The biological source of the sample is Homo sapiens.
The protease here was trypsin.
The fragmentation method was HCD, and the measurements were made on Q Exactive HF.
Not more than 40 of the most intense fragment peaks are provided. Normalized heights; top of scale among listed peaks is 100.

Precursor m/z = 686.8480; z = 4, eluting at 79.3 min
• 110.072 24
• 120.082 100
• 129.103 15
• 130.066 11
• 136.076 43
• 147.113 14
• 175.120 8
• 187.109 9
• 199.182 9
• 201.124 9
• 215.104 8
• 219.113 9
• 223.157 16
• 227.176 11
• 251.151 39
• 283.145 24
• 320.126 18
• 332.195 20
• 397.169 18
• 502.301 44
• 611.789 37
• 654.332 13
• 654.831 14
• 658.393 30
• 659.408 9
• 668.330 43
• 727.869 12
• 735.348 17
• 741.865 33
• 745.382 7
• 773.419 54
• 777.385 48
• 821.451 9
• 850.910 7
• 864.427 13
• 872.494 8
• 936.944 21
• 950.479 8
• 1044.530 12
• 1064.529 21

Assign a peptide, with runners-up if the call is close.
HLVGGERDPM[+15.9949]NLFAFGDVDGVGINAK (0.99)

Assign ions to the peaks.
Imm-H 110.072, Imm-F 120.082, y1-H2O 129.103, y1 147.113, int DV-CO 187.109, y2-NH3 201.124, int DV 215.104, int FA 219.113, a2 223.157, b2 251.151, int FGD 320.126, y3 332.195, y5 502.301, b11^2+ 611.789, y7 658.393, b12^2+ 668.330, b13^2+ 741.865, y8 773.419, b14^2+ 777.385, b15^2+ 850.910, y9 872.494, b17^2+ 936.944, y11 1044.530

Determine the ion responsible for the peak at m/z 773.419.
The signal at m/z 773.419 corresponds to y8, namely the last 8 residues (DGVGINAK), charge 1+.

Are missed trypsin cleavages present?
1, located after R7.